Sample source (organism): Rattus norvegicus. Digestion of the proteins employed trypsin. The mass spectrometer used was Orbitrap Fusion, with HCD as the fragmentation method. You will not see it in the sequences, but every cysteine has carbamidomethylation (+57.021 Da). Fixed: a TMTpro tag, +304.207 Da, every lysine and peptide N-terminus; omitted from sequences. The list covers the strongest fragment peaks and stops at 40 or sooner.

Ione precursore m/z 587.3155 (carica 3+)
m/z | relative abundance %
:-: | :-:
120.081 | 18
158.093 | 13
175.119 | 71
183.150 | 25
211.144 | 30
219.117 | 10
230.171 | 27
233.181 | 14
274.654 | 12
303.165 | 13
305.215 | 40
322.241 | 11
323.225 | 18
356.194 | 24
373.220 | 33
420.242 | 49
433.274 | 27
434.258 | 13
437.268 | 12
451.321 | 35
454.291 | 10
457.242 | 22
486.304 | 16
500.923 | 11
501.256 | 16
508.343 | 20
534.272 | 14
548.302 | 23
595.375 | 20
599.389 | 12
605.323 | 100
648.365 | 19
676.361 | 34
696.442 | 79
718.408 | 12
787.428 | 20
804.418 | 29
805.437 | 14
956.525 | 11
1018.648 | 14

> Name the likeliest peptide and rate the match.
DQGAQMEPLLPTR (confidence 0.99)

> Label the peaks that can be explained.
- y1, 175.119
- y3, 373.220
- y4, 486.304
- y5, 599.389
- y6, 696.442
- y8, 956.525
- b1, 420.242
- b2, 548.302
- b3, 605.323
- b4, 676.361
- b5, 804.418
- y1-NH3, 158.093
- y3-NH3, 356.194
- a4, 648.365
- int. PL-CO, 183.150
- int. PL, 211.144
- cleaved tag, 305.215

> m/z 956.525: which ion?
The ion y8 accounts for m/z 956.525: the last 8 residues (MEPLLPTR), charge 1+.

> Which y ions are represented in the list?
y1, y3, y4, y5, y6 and y8.

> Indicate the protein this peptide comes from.
Sodium-driven chloride bicarbonate exchanger (Slc4a10, Q80ZA5), residues 5 to 17.